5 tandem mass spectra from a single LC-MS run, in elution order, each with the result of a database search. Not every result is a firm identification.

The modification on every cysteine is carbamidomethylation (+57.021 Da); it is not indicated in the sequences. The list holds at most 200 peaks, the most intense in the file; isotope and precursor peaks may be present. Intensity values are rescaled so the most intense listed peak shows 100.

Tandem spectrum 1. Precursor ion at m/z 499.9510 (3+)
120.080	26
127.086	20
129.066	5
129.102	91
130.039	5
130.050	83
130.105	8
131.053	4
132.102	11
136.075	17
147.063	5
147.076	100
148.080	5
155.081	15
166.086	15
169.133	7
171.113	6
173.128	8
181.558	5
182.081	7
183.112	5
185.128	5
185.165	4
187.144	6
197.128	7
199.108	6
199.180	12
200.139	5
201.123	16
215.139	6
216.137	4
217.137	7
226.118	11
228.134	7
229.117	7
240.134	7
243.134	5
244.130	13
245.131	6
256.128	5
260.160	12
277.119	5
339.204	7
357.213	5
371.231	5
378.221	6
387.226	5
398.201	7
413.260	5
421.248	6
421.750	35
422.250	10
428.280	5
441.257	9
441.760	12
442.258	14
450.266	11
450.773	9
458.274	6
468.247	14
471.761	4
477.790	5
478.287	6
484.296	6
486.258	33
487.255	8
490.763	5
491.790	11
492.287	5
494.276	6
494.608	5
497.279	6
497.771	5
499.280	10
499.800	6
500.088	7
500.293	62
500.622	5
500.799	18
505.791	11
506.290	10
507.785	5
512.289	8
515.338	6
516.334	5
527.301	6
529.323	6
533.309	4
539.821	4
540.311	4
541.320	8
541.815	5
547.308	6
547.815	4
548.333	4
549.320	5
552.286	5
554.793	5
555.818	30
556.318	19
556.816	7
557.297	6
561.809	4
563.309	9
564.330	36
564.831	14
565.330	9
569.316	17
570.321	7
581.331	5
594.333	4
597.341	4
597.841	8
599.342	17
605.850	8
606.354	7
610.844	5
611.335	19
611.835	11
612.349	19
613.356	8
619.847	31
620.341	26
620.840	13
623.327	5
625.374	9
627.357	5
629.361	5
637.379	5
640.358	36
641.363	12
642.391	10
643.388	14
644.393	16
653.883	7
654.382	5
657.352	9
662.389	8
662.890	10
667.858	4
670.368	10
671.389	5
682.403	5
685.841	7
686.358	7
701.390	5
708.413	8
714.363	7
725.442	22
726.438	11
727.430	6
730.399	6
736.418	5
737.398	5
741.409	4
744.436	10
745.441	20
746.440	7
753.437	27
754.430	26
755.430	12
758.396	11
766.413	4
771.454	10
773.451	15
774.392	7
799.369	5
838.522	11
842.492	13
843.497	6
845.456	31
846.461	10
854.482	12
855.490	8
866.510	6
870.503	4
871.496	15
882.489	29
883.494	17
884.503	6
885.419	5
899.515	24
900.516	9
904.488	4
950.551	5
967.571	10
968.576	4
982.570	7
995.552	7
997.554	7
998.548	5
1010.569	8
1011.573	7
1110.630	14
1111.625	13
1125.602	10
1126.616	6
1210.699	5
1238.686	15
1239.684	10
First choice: LDKELAGRVQQIQ (0.90)
Precursor error: +0.1 ppm | Intensity explained: 33% | Order taken from the database: L1-D2
What each peak is:
mz,ion
147.08,y1
260.16,y2
771.45,y6
899.52,y8
229.12,b2
357.21,b3
486.26,b4
599.34,b5
670.37,b6
442.26,b8^2+
982.57,b9
491.79,b9^2+
1110.63,b10
555.82,b10^2+
1238.69,b11
619.85,b11^2+
129.07,y1-H2O
130.05,y1-NH3
243.13,y2-NH3
754.43,y6-NH3
882.49,y8-NH3
995.55,y9-NH3
339.20,b3-H2O
468.25,b4-H2O
581.33,b5-H2O
547.31,b10-NH3^2+
610.84,b11-H2O^2+
611.34,b11-NH3^2+
201.12,a2
1210.70,a11
494.28,parent-NH3^3+
371.23,internal-KEL
441.26,internal-GRVQ
131.05,y1-NH3 isotope
148.08,y1 isotope
492.29,b9^2+ isotope
494.61,parent-NH3^3+ isotope
547.82,b10-NH3^2+ isotope
556.32,b10^2+ isotope
556.82,b10^2+ 2nd isotope
611.84,b11-NH3^2+ isotope
755.43,y6-NH3 isotope
883.49,y8-NH3 isotope
884.50,y8-NH3 2nd isotope
900.52,y8 isotope
1111.63,b10 isotope
1239.68,b11 isotope

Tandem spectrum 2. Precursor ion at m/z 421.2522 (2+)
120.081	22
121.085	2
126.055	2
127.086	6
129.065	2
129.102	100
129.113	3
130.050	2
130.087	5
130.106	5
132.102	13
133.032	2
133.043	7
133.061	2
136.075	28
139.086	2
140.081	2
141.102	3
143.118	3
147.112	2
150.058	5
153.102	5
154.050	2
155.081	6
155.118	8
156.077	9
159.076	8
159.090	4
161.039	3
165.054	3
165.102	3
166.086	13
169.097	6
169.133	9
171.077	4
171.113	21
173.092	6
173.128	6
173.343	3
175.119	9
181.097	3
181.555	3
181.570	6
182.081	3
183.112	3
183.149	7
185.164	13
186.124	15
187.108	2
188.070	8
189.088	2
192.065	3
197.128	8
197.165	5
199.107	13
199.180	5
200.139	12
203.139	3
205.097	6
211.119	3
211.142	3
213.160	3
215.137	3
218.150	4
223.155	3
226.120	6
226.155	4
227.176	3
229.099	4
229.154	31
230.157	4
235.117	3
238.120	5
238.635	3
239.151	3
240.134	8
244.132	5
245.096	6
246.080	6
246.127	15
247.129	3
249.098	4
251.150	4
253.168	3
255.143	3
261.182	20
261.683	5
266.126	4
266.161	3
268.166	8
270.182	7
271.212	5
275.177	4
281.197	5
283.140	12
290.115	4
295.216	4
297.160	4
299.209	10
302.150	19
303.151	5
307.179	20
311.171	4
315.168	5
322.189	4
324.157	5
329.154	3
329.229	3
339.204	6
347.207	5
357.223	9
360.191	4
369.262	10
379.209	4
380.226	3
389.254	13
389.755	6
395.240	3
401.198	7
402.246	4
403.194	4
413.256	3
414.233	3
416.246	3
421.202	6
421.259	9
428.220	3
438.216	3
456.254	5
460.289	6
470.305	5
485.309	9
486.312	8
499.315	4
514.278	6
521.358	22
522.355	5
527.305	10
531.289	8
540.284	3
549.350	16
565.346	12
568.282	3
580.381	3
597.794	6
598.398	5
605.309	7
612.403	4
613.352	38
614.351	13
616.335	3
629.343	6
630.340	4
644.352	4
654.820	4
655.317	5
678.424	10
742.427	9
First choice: VLRPM[Oxidation]PL (0.80)
What each peak is:
mz,ion
132.10,y1
229.15,y2
629.34,y5
742.43,y6
213.16,b2
369.26,b3
613.35,b5
307.18,b5^2+
565.35,y5-CH4SO
549.35,b5-CH4SO
185.16,a2
389.25,parent-CH4SO^2+
129.11,R immonium
230.16,y2 isotope
389.76,parent-CH4SO^2+ isotope
614.35,b5 isotope

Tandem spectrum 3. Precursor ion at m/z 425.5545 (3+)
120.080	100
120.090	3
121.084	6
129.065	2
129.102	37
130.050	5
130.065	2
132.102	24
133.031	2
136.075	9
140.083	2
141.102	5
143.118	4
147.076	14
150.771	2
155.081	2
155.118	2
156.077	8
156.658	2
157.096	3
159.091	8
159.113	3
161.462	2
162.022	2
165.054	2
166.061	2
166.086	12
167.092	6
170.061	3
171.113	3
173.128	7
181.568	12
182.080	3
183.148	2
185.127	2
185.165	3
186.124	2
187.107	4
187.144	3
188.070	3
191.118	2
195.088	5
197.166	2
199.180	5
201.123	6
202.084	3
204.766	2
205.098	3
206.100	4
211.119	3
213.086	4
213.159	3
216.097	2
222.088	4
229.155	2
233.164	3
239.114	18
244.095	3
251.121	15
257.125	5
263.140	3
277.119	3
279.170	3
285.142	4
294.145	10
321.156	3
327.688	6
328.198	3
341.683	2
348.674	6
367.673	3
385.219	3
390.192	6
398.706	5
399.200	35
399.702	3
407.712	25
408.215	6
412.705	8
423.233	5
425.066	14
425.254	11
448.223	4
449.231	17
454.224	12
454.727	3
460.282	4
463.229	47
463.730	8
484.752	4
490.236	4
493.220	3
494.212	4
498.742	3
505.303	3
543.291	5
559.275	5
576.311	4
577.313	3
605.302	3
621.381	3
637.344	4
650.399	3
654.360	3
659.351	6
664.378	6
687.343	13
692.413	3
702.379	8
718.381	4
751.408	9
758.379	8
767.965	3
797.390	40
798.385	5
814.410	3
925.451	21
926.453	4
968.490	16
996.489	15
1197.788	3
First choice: THSRSIDQAFL (0.98)
Precursor error: +0.1 ppm | Intensity explained: 44% | Order taken from the database: T1-H2, S3-S5
What each peak is:
mz,ion
132.10,y1
279.17,y2
239.11,b2
285.14,b5^2+
341.68,b6^2+
797.39,b7
399.20,b7^2+
925.45,b8
463.23,b8^2+
996.49,b9
498.74,b9^2+
390.19,b7-H2O^2+
454.22,b8-H2O^2+
490.24,b9-NH3^2+
211.12,a2
968.49,a9
173.13,internal-SI-CO
201.12,internal-SI
216.10,internal-DQ-CO
244.10,internal-DQ
120.08,F immonium
121.08,F immonium isotope
399.70,b7^2+ isotope
454.73,b8-H2O^2+ isotope
463.73,b8^2+ isotope
926.45,b8 isotope

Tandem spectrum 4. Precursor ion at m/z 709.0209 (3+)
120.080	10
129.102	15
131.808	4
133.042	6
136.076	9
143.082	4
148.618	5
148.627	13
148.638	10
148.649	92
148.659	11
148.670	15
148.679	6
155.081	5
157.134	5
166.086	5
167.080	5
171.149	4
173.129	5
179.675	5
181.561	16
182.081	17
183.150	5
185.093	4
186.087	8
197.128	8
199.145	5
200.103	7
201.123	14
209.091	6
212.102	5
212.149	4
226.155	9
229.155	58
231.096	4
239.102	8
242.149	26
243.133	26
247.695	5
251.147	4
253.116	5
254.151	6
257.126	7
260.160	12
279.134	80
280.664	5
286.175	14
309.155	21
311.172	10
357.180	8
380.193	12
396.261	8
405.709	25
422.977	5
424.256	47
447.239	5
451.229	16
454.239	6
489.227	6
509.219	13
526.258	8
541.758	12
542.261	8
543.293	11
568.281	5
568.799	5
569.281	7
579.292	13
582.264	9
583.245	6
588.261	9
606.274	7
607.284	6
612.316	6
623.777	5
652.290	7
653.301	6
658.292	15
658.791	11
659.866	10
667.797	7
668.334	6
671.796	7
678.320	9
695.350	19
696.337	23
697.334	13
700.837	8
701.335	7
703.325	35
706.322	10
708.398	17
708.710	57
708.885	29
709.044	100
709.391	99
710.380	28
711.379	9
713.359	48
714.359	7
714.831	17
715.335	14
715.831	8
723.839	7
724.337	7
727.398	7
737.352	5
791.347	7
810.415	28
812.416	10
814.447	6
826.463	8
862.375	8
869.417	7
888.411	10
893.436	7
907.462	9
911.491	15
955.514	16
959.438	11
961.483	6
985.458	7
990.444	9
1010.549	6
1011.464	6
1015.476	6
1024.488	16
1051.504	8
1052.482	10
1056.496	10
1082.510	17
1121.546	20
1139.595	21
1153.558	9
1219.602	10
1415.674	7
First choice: GAGATAGNIPPPPPGCPPNAAQL (0.90)
Precursor error: -0.6 ppm | Intensity explained: 16% | Order taken from the database: G1-G3, T5-I9, P14-C16, P17-A21, Q22-L23
What each peak is:
mz,ion
260.16,y2
1024.49,y10
1121.55,y11
186.09,b3
257.13,b4
713.36,b9
810.42,b10
907.46,b11
1415.67,b16
242.15,y2-H2O
243.13,y2-NH3
582.26,b8-H2O
583.25,b8-NH3
695.35,b9-H2O
696.34,b9-NH3
133.04,C(cam) immonium
697.33,b9-NH3 isotope
714.36,b9 isotope

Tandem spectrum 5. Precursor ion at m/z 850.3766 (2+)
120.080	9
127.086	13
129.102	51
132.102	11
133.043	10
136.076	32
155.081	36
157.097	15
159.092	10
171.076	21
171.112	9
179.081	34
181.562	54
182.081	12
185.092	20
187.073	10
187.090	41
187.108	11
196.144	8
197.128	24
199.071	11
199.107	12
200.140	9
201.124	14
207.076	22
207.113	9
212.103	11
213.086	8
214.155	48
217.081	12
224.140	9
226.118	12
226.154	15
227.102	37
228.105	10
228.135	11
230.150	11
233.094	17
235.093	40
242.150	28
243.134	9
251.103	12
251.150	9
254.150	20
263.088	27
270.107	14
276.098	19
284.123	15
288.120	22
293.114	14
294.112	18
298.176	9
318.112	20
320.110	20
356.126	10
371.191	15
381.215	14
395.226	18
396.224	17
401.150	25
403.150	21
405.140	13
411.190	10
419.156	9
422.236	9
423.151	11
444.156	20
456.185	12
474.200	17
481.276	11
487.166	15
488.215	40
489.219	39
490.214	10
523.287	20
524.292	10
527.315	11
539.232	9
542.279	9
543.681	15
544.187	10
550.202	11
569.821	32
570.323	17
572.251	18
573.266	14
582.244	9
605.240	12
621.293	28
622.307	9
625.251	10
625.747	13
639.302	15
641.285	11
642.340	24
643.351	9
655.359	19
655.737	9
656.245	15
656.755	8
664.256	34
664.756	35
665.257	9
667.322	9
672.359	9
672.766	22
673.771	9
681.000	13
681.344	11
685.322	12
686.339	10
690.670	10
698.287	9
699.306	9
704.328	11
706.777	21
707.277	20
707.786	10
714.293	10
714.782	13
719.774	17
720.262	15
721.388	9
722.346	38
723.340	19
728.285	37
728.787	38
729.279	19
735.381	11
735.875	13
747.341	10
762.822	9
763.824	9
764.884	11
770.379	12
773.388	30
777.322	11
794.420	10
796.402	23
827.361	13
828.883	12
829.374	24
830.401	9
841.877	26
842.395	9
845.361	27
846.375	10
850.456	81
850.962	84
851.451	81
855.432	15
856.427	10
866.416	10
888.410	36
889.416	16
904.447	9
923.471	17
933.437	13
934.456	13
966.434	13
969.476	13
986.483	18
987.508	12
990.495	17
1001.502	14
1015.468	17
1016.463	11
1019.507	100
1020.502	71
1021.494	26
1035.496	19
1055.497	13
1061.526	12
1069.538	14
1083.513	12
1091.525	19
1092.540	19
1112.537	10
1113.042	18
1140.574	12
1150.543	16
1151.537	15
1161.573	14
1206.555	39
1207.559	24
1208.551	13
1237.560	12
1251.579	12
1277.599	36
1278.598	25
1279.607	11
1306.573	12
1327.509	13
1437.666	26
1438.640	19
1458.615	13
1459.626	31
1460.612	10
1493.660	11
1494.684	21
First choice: MMGETMPSITKDMDL (0.90)
Precursor error: +2.9 ppm | Intensity explained: 12% | Order taken from the database: P7-I9, K11-D14
What each peak is:
mz,ion
132.10,y1
621.29,y5
722.35,y6
1019.51,y9
1150.54,y10
1251.58,y11
1437.67,y13
263.09,b2
320.11,b3
550.20,b5
704.33,y6-H2O
904.45,y8-H2O
1001.50,y9-H2O
235.09,a2
1020.50,y9 isotope
1151.54,y10 isotope

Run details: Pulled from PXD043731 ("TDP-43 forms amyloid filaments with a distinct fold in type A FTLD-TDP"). The biological source of the sample is Homo sapiens. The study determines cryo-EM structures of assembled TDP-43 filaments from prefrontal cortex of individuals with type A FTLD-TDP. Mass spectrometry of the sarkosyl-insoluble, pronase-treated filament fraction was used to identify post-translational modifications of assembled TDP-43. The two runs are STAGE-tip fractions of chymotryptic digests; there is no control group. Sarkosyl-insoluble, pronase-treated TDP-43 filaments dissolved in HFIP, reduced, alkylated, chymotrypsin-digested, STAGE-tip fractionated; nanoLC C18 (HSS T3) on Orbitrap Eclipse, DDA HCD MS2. The proteins underwent chymotrypsin digestion. The measurements used Orbitrap Eclipse as the mass spectrometer and HCD for fragmentation.